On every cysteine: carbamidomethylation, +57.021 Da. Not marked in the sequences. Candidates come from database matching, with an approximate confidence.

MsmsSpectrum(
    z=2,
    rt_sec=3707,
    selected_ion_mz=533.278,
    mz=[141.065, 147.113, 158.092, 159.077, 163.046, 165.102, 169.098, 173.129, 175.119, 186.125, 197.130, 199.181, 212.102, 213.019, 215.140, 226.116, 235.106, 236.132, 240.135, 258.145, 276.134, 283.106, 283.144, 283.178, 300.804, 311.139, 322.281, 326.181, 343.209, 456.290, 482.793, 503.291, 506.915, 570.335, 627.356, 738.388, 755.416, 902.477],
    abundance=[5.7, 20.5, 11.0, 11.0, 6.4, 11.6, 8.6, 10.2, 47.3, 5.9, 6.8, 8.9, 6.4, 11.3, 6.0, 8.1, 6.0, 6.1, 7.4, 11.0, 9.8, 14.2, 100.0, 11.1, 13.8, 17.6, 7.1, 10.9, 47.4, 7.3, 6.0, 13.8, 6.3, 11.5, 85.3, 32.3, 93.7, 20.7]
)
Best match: YFQGNLPAR
Confidence: confident, 99%
Competing matches: none
Mods: none; Matched intensity: 69%; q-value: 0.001; Protein match: 2-iminobutanoate/2-iminopropanoate deaminase (Rida, P52759); Protein positions: 99-107; Neutral mass: 1064.541 Da
Peak annotations: y1 (175.119) | y3 (343.209) | y4 (456.290) | y5 (570.335) | y6 (627.356) | y7 (755.416) | y8 (902.477) | b2 (311.139) | y1-NH3 (158.092) | y3-NH3 (326.181) | y7-NH3 (738.388) | a2 (283.144) | int. PA (169.098) | int. FQ (276.134)

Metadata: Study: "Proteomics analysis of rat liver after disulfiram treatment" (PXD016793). Sample origin: Rattus norvegicus. Conditions of this sample: strain: Sprague-Dawley; material: liver; treatment: disulfiram; dose: 100 mg/kg body weight; medium: standard diet; time: 12 weeks. For digestion, trypsin was used. Setup: Q Exactive, HCD.